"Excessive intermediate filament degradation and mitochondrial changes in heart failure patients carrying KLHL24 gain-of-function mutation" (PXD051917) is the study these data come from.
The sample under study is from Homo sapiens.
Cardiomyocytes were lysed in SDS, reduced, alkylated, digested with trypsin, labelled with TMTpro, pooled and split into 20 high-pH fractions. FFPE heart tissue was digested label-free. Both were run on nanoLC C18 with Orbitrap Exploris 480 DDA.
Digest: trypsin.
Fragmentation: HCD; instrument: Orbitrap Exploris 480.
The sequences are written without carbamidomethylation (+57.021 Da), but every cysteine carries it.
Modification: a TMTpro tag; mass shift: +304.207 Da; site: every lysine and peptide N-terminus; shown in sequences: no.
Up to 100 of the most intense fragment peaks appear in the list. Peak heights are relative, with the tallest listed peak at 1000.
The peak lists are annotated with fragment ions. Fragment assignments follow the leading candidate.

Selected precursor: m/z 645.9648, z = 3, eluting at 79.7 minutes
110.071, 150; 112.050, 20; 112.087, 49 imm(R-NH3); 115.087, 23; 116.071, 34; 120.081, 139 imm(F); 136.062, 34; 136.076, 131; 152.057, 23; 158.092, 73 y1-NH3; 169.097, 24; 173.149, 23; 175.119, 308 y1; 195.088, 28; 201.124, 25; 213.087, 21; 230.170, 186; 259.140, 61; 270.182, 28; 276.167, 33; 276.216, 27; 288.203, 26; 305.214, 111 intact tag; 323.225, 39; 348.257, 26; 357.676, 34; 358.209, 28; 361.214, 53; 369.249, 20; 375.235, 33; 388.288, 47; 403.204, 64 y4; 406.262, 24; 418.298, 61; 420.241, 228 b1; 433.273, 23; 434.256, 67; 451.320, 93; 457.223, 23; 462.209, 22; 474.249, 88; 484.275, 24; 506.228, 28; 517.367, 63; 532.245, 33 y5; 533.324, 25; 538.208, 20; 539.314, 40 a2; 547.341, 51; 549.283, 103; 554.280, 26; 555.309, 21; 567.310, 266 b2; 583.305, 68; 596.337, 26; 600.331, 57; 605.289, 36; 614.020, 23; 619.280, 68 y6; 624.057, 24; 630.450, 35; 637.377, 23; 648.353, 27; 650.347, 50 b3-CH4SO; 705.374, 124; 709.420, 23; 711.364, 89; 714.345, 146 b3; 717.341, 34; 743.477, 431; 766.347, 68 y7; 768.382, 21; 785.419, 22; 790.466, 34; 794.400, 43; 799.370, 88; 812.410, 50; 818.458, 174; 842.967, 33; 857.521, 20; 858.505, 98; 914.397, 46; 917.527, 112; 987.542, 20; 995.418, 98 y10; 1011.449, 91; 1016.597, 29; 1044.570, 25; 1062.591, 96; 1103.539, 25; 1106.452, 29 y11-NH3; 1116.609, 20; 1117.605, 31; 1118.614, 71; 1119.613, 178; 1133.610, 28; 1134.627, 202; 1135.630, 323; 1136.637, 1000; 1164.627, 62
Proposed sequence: DFM(ox)VQGGDFSEGNGR
Match probability: 99%
Next best: nothing close
Chemical formula: C75[13C]7H123N21[15N]2O29S
Calculated monoisotopic mass: 1934.8753 Da
Intensity explained: 23%
Cleavages seen: 9 of 14
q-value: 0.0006
From protein: Peptidyl-prolyl cis-trans isomerase G (PPIG, Q13427)
Residues: 71-85
Stretches of unproven order: V4-Q5, G6-D8, G12-G14
Likely co-fragmented peptide: EDVGLVVTR [z=2] - 276.167 y2, 375.235 y3, 549.283 b2, 648.353 b3, 705.374 b4, 743.477 y7, 818.458 b5, 858.505 y8, 917.527 b6, 1016.597 b7